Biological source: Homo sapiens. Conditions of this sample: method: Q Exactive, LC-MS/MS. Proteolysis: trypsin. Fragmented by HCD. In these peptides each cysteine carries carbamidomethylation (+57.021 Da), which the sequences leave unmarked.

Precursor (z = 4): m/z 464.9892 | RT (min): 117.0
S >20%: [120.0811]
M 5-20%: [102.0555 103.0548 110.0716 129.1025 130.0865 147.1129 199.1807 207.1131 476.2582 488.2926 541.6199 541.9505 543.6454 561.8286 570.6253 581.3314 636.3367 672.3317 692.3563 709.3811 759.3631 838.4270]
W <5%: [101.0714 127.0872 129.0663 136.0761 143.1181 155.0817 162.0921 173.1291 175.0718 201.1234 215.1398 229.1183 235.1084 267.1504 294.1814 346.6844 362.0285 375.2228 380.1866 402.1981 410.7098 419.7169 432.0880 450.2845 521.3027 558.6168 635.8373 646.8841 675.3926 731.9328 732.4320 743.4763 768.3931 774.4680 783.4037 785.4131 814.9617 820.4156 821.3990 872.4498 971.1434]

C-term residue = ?
Lysine [K].

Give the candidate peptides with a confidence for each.
* FSSLRAEDIEQMRFK (confidence 0.99)

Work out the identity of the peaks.
y1 at 147.11 | y2 at 294.18 | y3 at 450.28 | y4 at 581.33 | y5 at 709.38 | y6 at 838.43 | y6++ at 419.72 | y7++ at 476.26 | y13+++ at 541.62 | y14+++ at 570.63 | b2 at 235.11 | y1-H2O at 129.10 | y1-NH3 at 130.09 | y5-NH3 at 692.36 | y5-NH3++ at 346.68 | y6-H2O at 820.42 | y6-NH3 at 821.40 | y6-H2O++ at 410.71 | a2 at 207.11 | int. SL-CO at 173.13 | int. SS at 175.07 | int. SL at 201.12 | int. DI at 229.12 | imm(Q) at 101.07 | imm(E) at 102.06 | imm(F) at 120.08 | y13+++ 13C at 541.95

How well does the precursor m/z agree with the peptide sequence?
Error in ppm: +1.4 (calculated m/z 464.9885).